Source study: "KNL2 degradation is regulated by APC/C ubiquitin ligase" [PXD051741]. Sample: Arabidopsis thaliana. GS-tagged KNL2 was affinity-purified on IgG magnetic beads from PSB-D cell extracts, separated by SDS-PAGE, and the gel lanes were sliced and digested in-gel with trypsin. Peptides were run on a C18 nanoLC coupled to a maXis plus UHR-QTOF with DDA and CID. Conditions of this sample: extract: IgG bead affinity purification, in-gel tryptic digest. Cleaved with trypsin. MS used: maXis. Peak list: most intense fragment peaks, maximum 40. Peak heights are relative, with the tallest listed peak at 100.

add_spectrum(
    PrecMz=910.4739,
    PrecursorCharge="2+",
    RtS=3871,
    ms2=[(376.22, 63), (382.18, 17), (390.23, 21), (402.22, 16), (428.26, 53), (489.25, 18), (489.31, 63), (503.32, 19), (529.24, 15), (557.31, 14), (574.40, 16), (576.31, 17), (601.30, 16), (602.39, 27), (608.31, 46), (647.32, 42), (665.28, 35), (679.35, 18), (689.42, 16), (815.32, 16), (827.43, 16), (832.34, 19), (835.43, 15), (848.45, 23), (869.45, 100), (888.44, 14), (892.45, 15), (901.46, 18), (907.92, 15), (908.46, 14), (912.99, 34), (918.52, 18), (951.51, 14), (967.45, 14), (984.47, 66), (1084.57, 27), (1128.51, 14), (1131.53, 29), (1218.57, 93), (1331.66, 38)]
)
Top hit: VLYLLSFDPTNEPVGR
Estimated confidence: 0.90
PTMs: none
Theoretical neutral mass: 1818.9516 Da
Intensity explained: 56%
Bonds covered: 8 of 15
Annotation:
428.26 y4
557.31 y5
869.45 y8
984.47 y9
1131.53 y10
1218.57 y11
1331.66 y12
376.22 b3
489.31 b4
602.39 b5
689.42 b6
951.51 b8
967.45 y9-NH3
574.40 a5
901.46 p-H2O++
503.32 int LYLL